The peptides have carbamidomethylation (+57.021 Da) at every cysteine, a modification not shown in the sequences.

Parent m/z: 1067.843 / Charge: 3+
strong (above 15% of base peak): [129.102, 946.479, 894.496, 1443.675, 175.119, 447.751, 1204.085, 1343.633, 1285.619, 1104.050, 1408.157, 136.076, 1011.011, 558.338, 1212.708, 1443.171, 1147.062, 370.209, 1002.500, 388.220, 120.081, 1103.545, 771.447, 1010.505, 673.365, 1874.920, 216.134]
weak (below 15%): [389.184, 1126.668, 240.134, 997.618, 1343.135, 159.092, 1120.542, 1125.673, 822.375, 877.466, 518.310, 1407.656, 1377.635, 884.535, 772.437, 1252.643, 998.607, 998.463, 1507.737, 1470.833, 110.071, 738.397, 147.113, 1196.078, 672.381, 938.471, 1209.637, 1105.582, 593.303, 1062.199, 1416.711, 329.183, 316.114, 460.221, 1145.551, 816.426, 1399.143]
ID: TSKAEDYNSWQPYQAYFLDGRYPFVR
Match confidence: confident
Mods: none
Monoisotopic mass: 3200.4992 Da
Precursor neutral mass: 3200.507 Da
Residues whose order the peaks leave open: T1-K3, P12-Y13, Q14-D19, G20-Y22, P23-V25
What each peak is: 120.081 [imm F] | 136.076 [imm Y] | 175.119 [y1+] | 216.134 [int(SK)] | 316.114 [int(AED)] | 329.183 [int(KAE)] | 370.209 [b4-H2O+] | 388.220 [b4+] | 389.184 [int(QPY)] | 447.751 [y7++] | 460.221 [int(PYQA)] | 518.310 [y4+] | 816.426 [y13++] | 877.466 [y7-NH3+] | 894.496 [y7+] | 946.479 [y15++] | 1010.505 [y16++] | 1011.011 [y16++ isotope] | 1103.545 [y17++] | 1104.050 [y17++ isotope] | 1105.582 [y9-NH3+] | 1147.062 [y18++] | 1204.085 [y19++] | 1252.643 [y10-NH3+] | 1285.619 [y20++] | 1343.135 [y21++] | 1343.633 [y21++ isotope] | 1399.143 [y22-NH3++] | 1407.656 [y22++] | 1408.157 [y22++ isotope] | 1443.171 [y23++] | 1443.675 [y23++ isotope] | 1874.920 [y15-NH3+]

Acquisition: Sampled organism(s): Prevotella intermedia ATCC 25611 = DSM 20706. The proteins were cleaved with trypsin. Acquisition was done on Orbitrap Fusion Lumos.